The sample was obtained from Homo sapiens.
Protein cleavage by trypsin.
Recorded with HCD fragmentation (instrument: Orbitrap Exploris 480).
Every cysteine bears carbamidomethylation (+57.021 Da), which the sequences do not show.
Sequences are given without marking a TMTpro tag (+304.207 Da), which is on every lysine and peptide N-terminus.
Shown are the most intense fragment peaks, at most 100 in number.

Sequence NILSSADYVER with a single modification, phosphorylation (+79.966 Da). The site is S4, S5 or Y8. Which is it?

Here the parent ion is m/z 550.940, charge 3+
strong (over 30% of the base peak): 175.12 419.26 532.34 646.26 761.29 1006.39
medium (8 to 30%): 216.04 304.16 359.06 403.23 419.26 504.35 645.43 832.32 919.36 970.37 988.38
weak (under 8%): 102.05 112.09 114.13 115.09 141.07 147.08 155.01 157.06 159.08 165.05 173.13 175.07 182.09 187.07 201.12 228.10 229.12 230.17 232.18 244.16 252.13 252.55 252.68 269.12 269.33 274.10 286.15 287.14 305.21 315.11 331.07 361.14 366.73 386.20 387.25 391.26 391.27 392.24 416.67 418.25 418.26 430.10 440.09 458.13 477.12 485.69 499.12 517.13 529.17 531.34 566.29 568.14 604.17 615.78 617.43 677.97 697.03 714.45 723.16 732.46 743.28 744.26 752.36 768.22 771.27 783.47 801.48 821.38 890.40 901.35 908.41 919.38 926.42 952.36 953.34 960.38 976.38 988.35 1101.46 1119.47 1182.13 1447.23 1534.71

The observation of y4 at 646.26, y5 at 761.29 and y6 at 832.32 is consistent with Y8 and inconsistent with S5. Looking at y4 at 646.26, y5 at 761.29 and y6 at 832.32, the match is with Y8, not with S4. The peptide is NILSSADY[+79.9663]VER, with the modification on Y8.

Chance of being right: 99%
Peak annotations: 175.12 = y1, 304.16 = y2, 403.23 = y3, 646.26 = y4, 761.29 = y5, 832.32 = y6, 416.67 = y6(2+), 919.36 = y7, 1006.39 = y8, 1119.47 = y9, 419.26 = b1, 532.34 = b2, 645.43 = b3, 732.46 = b4, 286.15 = y2-H2O, 287.14 = y2-NH3, 386.20 = y3-NH3, 743.28 = y5-H2O, 744.26 = y5-NH3, 901.35 = y7-H2O, 988.38 = y8-H2O, 1101.46 = y9-H2O, 714.45 = b4-H2O, 801.48 = b5-H2O, 391.26 = a1, 504.35 = a2, 617.43 = a3, 141.07 = int SA-H2O, 147.08 = int SS-CO, 157.06 = int SS-H2O, 159.08 = int SA, 173.13 = int LS-CO, 175.07 = int SS, 187.07 = int AD, 201.12 = int LS, 229.12 = int VE, 274.10 = int SAD, 331.07 = int DY[+79.9663]-CO, 359.06 = int DY[+79.9663], 361.14 = int SSAD, 430.10 = int ADY[+79.9663], 458.13 = int DY[+79.9663]V, 517.13 = int SADY[+79.9663], 529.17 = int ADY[+79.9663]V, 102.05 = immonium E, 112.09 = immonium R-NH3, 216.04 = immonium Y(ph), 305.21 = tag ion